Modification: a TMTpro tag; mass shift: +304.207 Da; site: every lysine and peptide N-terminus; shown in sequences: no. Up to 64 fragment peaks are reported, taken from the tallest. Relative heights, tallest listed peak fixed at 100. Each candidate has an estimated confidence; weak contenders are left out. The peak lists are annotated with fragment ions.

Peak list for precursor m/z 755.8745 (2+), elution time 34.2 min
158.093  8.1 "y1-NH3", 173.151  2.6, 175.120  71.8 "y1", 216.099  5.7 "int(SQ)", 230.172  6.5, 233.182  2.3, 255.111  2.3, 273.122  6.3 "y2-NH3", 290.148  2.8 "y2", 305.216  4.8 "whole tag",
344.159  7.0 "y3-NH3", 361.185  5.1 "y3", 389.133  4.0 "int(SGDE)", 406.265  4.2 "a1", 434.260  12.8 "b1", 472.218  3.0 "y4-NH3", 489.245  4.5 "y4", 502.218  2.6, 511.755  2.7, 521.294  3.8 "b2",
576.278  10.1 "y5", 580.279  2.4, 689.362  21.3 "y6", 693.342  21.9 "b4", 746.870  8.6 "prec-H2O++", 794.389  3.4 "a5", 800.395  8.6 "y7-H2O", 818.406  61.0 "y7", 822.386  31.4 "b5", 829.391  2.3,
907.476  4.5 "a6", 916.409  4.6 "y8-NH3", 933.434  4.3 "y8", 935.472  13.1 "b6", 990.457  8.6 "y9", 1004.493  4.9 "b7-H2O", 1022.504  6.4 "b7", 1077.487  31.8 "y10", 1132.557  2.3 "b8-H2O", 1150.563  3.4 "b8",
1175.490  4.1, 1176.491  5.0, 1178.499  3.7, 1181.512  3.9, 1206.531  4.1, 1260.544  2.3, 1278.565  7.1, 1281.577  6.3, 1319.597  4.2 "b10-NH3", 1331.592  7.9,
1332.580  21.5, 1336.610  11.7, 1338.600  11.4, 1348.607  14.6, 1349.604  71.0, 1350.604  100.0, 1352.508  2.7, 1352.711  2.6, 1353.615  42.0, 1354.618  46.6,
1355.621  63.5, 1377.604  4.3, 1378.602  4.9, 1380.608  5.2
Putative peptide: ESGDELSQADR [secure]
PTMs: only the fixed ones
Theoretical neutral mass: 1509.7232 Da
Mass error: +7.5 ppm
Share of listed intensity explained: 46%
Bonds covered: 10 of 10
Species: Mus musculus
Measured neutral mass: 1509.734 Da
Residues the ladder does not order: none

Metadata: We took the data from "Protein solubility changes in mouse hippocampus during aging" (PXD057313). Taxon: Mus musculus. Conditions of this sample: run type: fraction series; material: hippocampus; fraction: 9. Enzyme used for proteolysis: trypsin. Acquisition details: instrument Orbitrap Exploris 480, fragmentation HCD.